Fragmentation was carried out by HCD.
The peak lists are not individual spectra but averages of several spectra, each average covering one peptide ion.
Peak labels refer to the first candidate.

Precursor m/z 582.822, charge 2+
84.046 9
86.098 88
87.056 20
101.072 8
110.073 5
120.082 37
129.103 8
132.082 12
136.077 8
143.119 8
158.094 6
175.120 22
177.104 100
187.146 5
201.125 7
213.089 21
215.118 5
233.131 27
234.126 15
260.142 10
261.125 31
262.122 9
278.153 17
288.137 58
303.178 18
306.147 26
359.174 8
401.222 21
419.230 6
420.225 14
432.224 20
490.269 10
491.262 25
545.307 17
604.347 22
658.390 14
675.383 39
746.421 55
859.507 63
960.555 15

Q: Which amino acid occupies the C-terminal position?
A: Arginine [R].

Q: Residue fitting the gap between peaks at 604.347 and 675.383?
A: The residue mass of alanine (A) is 71.037, which matches the gap of 71.036.

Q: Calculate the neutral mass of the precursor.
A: Neutral mass = 2 × (m/z − 1.00728) = 1163.629 Da.

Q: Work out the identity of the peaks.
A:
ion	m/z
y1	175.120
y4	420.225
y5	491.262
y6	604.347
y7	675.383
y8	746.421
y9	859.507
y10	960.555
b2	306.147
b3	419.230
b4	490.269
y1-NH3	158.094
y2-NH3	215.118
b2-H2O	288.137
b3-H2O	401.222
a1	177.104
a2	278.153
imm(L/I)	86.098
imm(F)	120.082

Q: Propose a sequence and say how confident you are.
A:
1. (+57.02)-FTLAALASTGR, 99%

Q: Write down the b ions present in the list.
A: b2, b3 and b4.

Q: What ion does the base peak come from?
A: For m/z 177.104, the assignment is a1: the first residue (F), charge 1+, minus CO.